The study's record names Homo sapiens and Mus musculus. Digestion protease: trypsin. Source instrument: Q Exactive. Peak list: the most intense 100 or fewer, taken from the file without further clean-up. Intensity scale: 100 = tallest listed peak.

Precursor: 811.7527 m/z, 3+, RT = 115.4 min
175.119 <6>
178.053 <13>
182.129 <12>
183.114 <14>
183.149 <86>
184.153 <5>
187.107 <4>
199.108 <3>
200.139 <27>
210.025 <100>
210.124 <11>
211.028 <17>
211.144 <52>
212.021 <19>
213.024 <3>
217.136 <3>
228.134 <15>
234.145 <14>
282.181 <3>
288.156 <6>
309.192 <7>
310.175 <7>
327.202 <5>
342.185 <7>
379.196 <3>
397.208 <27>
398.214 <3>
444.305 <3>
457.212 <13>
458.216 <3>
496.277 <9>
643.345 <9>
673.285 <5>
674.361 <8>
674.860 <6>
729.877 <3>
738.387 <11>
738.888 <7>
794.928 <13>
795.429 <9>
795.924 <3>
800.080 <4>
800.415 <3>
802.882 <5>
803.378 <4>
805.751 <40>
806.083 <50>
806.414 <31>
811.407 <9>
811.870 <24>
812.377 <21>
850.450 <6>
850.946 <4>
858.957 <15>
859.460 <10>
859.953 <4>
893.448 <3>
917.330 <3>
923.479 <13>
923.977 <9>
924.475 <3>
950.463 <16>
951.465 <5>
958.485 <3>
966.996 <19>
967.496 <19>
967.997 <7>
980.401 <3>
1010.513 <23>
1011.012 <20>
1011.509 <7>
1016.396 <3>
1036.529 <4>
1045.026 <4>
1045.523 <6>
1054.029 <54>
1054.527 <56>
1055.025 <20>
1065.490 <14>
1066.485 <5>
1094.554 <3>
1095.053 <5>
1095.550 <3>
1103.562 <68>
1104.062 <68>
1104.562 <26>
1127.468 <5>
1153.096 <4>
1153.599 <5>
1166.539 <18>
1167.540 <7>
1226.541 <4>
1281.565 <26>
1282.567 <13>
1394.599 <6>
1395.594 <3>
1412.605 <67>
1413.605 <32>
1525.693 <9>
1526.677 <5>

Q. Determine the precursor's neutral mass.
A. Multiplying (m/z − 1.00728) by 3 gives a neutral mass of 2432.236 Da.

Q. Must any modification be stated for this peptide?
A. No, there is none to report.

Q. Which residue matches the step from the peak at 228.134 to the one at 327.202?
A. Gap of 99.068 observed, consistent with residue mass 99.068 for valine (V).

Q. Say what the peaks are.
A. y1+ +R at 175.119; y3+ +LR at 444.305; y11++ at 674.361; y12++ +Q at 738.387; y13++ +L at 794.928; y14++ +Q at 858.957; y15++ +E at 923.479; y16++ +S at 966.996; y17++ +S at 1010.513; y18++ +S at 1054.029; y19++ +V at 1103.562; y20++ +V at 1153.096; b2+ +QV at 228.134; b3+ +V at 327.202; b9+ at 958.485; y12-NH3++ at 729.877; y14-NH3++ at 850.450; y18-H2O++ at 1045.026; y18-NH3++ at 1045.523; y19-H2O++ at 1094.554; y19-NH3++ at 1095.053; b2-H2O+ at 210.124; b3-H2O+ at 309.192; b3-NH3+ at 310.175; b4-NH3+ at 397.208; a2+ at 200.139; prec-H2O+++ at 805.751; b4-NH3+ 13C at 398.214; y11++ 13C at 674.860; y12++ 13C at 738.888; y13++ 13C at 795.429; y13++ 13C2 at 795.924; prec-H2O+++ 13C at 806.083; prec-H2O+++ 13C2 at 806.414; y14-NH3++ 13C at 850.946; y14++ 13C at 859.460; y15++ 13C at 923.977; y15++ 13C2 at 924.475; y16++ 13C at 967.496; y16++ 13C2 at 967.997; y17++ 13C at 1011.012; y17++ 13C2 at 1011.509; y18++ 13C at 1054.527; y18++ 13C2 at 1055.025; y19-NH3++ 13C at 1095.550; y19++ 13C at 1104.062; y19++ 13C2 at 1104.562; y20++ 13C at 1153.599

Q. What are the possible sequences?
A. QVVSSSEQLQSCQTEIIELRR (0.99)